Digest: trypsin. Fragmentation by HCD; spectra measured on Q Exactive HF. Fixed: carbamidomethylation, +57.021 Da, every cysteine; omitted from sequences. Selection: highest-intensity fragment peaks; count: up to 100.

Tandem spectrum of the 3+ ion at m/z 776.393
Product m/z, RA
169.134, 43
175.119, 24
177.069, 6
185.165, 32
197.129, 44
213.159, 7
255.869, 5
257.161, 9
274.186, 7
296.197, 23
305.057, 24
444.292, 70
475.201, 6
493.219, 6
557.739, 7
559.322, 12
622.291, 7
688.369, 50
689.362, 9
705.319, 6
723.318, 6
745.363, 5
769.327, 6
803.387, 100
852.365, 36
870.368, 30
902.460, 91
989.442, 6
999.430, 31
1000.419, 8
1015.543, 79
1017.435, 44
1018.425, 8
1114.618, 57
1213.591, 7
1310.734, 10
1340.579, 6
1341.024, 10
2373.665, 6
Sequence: M(ox)PTFFETFPVVLVDEDGIVR (prob. 0.99)
Molecular formula: C108H163N23O32S; Explained intensity: 88%; Measured neutral mass: 2326.157 Da
Peak annotations:
internal PV-CO: 169.13
y1: 175.12
internal VL-CO: 185.17
internal PV: 197.13
internal VL: 213.16
y2-NH3: 257.16
y2: 274.19
internal PVV: 296.20
y4: 444.29
b4-H2O: 475.20
b4: 493.22
y5: 559.32
internal PTFFE: 622.29
y6: 688.37
b6: 769.33
y7: 803.39
b7-H2O: 852.37
b7: 870.37
y8: 902.46
a8: 989.44
b8-H2O: 999.43
y9: 1015.54
b8: 1017.44
y10: 1114.62
y12: 1310.73